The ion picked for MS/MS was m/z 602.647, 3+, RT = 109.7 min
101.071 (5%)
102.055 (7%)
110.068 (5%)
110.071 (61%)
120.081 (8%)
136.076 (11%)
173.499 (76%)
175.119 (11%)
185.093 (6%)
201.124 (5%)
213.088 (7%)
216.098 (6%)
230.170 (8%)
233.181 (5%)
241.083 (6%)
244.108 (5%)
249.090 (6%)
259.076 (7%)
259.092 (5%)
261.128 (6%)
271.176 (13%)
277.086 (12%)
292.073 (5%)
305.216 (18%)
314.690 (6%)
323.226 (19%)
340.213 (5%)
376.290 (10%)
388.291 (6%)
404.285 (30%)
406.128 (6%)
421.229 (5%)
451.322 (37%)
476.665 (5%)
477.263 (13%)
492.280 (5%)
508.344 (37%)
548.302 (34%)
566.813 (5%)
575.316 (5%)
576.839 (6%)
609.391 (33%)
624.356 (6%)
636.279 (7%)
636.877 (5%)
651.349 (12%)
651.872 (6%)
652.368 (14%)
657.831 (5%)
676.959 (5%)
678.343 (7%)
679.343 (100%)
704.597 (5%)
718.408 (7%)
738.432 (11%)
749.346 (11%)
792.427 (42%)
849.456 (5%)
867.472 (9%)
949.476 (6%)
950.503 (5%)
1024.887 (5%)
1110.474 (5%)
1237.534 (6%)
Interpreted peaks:
immonium E 102.055
intact tag 305.216
internal M[Oxidation]EE 406.128
y1 451.322
b2 477.263
y2 508.344
b3 548.302
y3 609.391
a4 651.349
b4 679.343
y4 738.432
b5 792.427
y5 867.472
Leading candidate: [TMTpro]-GDAMIM[Oxidation]EETGK[TMTpro]
Match confidence: 99%
Alternative assignments: none found
Modifications: a TMTpro tag on the N-terminus, oxidation on M6 and a TMTpro tag on K11 | Formula: C63[13C]14H130N14[15N]4O26S2 | Intensity explained: 42% | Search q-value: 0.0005 | Protein: Proliferation-associated protein 2G4 (Pa2g4, P50580) | Residues: 52-62 | Taxon: Mus musculus | Observed mass: 1804.919 Da | Order not shown by the fragments: G1-D2

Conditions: The sample analysed here came from Mus musculus. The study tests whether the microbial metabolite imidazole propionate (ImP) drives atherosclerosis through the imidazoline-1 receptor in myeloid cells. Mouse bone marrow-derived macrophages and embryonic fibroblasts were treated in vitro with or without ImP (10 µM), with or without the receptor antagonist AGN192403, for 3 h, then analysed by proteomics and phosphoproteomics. The digesting enzyme was trypsin. Recorded with HCD fragmentation (instrument: Orbitrap Fusion).